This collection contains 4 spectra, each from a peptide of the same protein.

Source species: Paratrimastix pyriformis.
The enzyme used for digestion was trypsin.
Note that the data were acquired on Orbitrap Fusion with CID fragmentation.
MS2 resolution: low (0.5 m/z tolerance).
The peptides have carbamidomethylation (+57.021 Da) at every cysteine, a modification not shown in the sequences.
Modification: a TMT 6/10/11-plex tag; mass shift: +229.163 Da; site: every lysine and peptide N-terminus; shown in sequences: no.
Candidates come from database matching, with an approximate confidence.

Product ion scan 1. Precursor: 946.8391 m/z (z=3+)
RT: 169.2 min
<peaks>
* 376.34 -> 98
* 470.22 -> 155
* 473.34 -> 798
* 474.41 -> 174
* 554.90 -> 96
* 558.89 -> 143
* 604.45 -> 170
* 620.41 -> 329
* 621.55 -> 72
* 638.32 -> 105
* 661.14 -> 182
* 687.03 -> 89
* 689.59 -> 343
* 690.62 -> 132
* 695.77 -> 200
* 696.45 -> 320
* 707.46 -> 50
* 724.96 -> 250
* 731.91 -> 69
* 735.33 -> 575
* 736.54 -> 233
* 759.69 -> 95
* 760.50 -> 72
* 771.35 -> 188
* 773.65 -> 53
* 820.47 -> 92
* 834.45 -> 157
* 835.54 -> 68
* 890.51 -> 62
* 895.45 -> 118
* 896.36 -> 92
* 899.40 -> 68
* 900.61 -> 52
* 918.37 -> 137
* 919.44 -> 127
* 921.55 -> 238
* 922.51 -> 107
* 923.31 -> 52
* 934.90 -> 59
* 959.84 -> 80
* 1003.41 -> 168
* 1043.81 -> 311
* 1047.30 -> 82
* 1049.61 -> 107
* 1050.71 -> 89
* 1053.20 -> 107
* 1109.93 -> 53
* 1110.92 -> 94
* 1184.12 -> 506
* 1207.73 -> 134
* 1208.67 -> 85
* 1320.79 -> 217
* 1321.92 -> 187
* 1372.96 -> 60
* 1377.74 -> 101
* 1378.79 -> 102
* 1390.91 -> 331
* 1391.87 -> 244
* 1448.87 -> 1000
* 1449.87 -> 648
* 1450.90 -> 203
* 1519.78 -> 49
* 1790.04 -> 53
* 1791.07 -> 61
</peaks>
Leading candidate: DGTGFLQCVLGAPMIQSVDFPK
Estimated confidence: confident
Labelled peaks:
| m/z | ion |
|---|---|
| 376.34 | y1 |
| 473.34 | y2 |
| 474.41 | y2 isotope |
| 554.90 | b8 2+ |
| 604.45 | b9 2+ |
| 620.41 | y3 |
| 621.55 | y3 isotope |
| 661.14 | b10 2+ |
| 689.59 | b11 2+ |
| 707.46 | b5 |
| 724.96 | b12 2+ |
| 735.33 | y4 |
| 759.69 | y12 2+ |
| 773.65 | b13 2+ |
| 820.47 | b6 |
| 834.45 | y5 |
| 835.54 | y5 isotope |
| 895.45 | b15 2+ |
| 921.55 | y6 |
| 922.51 | y6 isotope |
| 959.84 | b16 2+ |
| 1003.41 | b17 2+ |
| 1043.81 | b18-H2O 2+ |
| 1049.61 | y7 |
| 1050.71 | y7 isotope |
| 1109.93 | b19 2+ |
| 1207.73 | b9 |
| 1208.67 | b9 isotope |
| 1320.79 | b10 |
| 1321.92 | b10 isotope |
| 1372.96 | y10-H2O |
| 1377.74 | b11 |
| 1378.79 | b11 isotope |
| 1390.91 | y10 |
| 1391.87 | y10 isotope |
| 1448.87 | b12 |
| 1449.87 | b12 isotope |
| 1790.04 | b15 |
| 1791.07 | b15 isotope |

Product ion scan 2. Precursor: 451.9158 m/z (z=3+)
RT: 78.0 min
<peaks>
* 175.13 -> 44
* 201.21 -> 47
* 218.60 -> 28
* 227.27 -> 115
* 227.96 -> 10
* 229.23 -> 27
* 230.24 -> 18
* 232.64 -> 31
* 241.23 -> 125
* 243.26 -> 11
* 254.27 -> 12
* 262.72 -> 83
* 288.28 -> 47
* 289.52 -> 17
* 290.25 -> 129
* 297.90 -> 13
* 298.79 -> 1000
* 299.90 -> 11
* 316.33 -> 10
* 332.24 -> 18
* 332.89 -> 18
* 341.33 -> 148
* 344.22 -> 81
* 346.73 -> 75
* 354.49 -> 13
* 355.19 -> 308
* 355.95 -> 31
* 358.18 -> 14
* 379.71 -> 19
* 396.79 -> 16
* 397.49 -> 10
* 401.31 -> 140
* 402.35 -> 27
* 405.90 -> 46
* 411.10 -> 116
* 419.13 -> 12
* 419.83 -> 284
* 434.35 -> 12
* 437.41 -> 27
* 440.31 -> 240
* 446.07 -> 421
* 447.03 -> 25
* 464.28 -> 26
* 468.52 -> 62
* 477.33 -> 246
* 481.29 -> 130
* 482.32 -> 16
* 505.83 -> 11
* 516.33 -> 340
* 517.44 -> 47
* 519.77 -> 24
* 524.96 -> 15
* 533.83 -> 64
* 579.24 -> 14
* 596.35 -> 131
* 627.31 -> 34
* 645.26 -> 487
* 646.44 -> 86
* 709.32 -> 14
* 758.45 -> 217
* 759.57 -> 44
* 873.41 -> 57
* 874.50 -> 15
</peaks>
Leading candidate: NHDLEDLIR
Estimated confidence: confident
Labelled peaks:
| m/z | ion |
|---|---|
| 175.13 | y1 |
| 201.21 | y3 2+ |
| 241.23 | b2 2+ |
| 288.28 | y2 |
| 298.79 | b3 2+ |
| 344.22 | b1 |
| 355.19 | b4 2+ |
| 401.31 | y3 |
| 402.35 | y3 isotope |
| 419.83 | b5 2+ |
| 437.41 | y7 2+ |
| 446.07 | precursor-H2O 3+ |
| 464.28 | b2-NH3 |
| 477.33 | b6 2+ |
| 481.29 | b2 |
| 482.32 | b2 isotope |
| 516.33 | y4 |
| 517.44 | y4 isotope |
| 533.83 | b7 2+ |
| 596.35 | b3 |
| 627.31 | y5-H2O |
| 645.26 | y5 |
| 646.44 | y5 isotope |
| 758.45 | y6 |
| 759.57 | y6 isotope |
| 873.41 | y7 |
| 874.50 | y7 isotope |

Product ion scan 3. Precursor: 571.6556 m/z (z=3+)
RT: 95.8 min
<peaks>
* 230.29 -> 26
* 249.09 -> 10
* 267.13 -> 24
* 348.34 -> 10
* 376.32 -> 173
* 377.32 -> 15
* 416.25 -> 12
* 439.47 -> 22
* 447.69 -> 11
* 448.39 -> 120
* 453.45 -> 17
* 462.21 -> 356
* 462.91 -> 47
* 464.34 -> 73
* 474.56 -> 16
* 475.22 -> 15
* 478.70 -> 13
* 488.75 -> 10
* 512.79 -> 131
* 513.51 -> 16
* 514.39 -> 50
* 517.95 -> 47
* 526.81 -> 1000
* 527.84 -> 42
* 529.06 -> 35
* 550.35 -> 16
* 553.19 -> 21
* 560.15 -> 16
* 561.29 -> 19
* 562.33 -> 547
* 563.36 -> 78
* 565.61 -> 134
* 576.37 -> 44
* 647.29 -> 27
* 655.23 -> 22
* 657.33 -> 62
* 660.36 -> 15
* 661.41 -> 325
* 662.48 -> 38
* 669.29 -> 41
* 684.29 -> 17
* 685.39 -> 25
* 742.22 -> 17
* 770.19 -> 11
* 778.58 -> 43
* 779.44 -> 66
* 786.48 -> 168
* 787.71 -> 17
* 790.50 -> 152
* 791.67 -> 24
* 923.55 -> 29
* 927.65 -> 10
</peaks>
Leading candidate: WLQEHEVWK
Estimated confidence: confident
Labelled peaks:
| m/z | ion |
|---|---|
| 376.32 | y1 |
| 377.32 | y1 isotope |
| 462.21 | b5 2+ |
| 464.34 | y5 2+ |
| 517.95 | b6-H2O 2+ |
| 526.81 | b6 2+ |
| 562.33 | y2 |
| 563.36 | y2 isotope |
| 565.61 | precursor-H2O 3+ |
| 576.37 | b7 2+ |
| 657.33 | b3 |
| 661.41 | y3 |
| 662.48 | y3 isotope |
| 669.29 | b8 2+ |
| 786.48 | b4 |
| 790.50 | y4 |
| 791.67 | y4 isotope |
| 923.55 | b5 |

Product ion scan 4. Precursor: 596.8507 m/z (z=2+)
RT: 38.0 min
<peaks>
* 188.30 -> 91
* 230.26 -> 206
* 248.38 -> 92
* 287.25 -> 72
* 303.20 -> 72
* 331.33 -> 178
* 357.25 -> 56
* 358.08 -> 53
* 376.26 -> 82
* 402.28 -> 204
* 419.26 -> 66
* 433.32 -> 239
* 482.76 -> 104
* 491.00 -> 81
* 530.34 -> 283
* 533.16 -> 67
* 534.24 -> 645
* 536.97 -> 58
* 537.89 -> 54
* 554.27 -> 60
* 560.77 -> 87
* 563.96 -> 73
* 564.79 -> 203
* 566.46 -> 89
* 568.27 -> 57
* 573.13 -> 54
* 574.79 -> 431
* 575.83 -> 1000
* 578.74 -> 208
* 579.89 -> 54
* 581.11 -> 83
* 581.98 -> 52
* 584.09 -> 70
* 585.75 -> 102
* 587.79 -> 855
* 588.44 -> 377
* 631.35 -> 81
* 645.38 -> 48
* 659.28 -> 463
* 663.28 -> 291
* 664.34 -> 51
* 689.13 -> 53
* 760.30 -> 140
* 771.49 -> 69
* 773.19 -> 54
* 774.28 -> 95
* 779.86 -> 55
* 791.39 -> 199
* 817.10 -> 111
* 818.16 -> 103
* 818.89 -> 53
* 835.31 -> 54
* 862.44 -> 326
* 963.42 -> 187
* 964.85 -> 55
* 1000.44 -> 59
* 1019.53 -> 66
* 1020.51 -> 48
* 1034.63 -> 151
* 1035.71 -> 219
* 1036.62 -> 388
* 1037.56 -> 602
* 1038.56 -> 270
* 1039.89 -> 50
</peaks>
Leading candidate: TAQETGK
Estimated confidence: confident
Labelled peaks:
| m/z | ion |
|---|---|
| 303.20 | a1 |
| 331.33 | b1 |
| 376.26 | y1 |
| 402.28 | b2 |
| 433.32 | y2 |
| 530.34 | b3 |
| 534.24 | y3 |
| 587.79 | precursor-H2O 2+ |
| 631.35 | a4 |
| 645.38 | y4-H2O |
| 659.28 | b4 |
| 663.28 | y4 |
| 664.34 | y4 isotope |
| 760.30 | b5 |
| 774.28 | y5-NH3 |
| 791.39 | y5 |
| 862.44 | y6 |

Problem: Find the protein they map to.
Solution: asparagine--tRNA ligase (PAPYR_7293, A0ABQ8UDE5).

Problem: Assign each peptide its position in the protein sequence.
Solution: TAQETGK (51-57), DGTGFLQCVLGAPMIQSVDFPK (146-167), WLQEHEVWK (389-397), NHDLEDLIR (471-479).

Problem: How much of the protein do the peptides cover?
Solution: Coverage = 47/540 residues = 9%.